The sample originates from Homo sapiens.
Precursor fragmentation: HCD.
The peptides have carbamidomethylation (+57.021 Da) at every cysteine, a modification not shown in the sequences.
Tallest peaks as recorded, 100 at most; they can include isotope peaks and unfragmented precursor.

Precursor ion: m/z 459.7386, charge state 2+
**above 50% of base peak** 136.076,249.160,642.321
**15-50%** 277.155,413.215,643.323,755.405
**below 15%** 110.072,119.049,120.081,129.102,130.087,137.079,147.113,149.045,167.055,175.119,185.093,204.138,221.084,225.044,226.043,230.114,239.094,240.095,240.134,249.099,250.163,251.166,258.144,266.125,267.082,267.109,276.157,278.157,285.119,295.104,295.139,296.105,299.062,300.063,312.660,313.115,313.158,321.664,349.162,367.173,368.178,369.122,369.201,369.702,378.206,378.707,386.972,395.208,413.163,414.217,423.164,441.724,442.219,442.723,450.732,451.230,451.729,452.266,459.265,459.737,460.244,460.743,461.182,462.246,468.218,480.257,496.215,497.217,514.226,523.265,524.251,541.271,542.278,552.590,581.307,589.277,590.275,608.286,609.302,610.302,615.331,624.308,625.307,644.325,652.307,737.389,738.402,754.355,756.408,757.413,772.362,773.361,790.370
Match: YLTQHEK [almost certain]
Mods: none
Theoretical neutral mass: 917.4607 Da
Precursor error: +2.1 ppm
Source protein: Zinc finger protein 571 (ZNF571, Q7Z3V5)
Residues: 461-467
Taxon: Homo sapiens
Observed mass: 917.463 Da
Order not shown by the fragments: none
Identified fragments: 110.072 (immonium H) | 129.102 (y1-H2O) | 130.087 (y1-NH3) | 136.076 (immonium Y) | 137.079 (immonium Y isotope) | 147.113 (y1) | 230.114 (int TQ) | 249.099 (int HE-H2O) | 249.160 (a2) | 250.163 (a2 isotope) | 251.166 (a2 2nd isotope) | 258.144 (y2-H2O) | 266.125 (int QH) | 267.109 (int HE) | 276.157 (y2) | 277.155 (b2) | 278.157 (b2 isotope) | 312.660 (y5-H2O^2+) | 321.664 (y5^2+) | 349.162 (int TQH-H2O) | 367.173 (int TQH) | 368.178 (int TQH isotope) | 369.201 (y6-H2O^2+) | 369.702 (y6-H2O^2+ isotope) | 378.206 (b3) | 395.208 (y3-H2O) | 413.215 (y3) | 414.217 (y3 isotope) | 450.732 (parent-H2O^2+) | 451.230 (parent-H2O^2+ isotope) | 451.729 (parent-H2O^2+ 2nd isotope) | 459.737 (parent^2+) | 480.257 (int LTQH) | 496.215 (int TQHE) | 497.217 (int TQHE isotope) | 523.265 (y4-H2O) | 524.251 (y4-NH3) | 541.271 (y4) | 542.278 (y4 isotope) | 624.308 (y5-H2O) | 625.307 (y5-H2O isotope) | 642.321 (y5) | 643.323 (y5 isotope) | 644.325 (y5 2nd isotope) | 737.389 (y6-H2O) | 754.355 (b6-H2O) | 755.405 (y6) | 756.408 (y6 isotope) | 757.413 (y6 2nd isotope) | 772.362 (b6) | 773.361 (b6 isotope)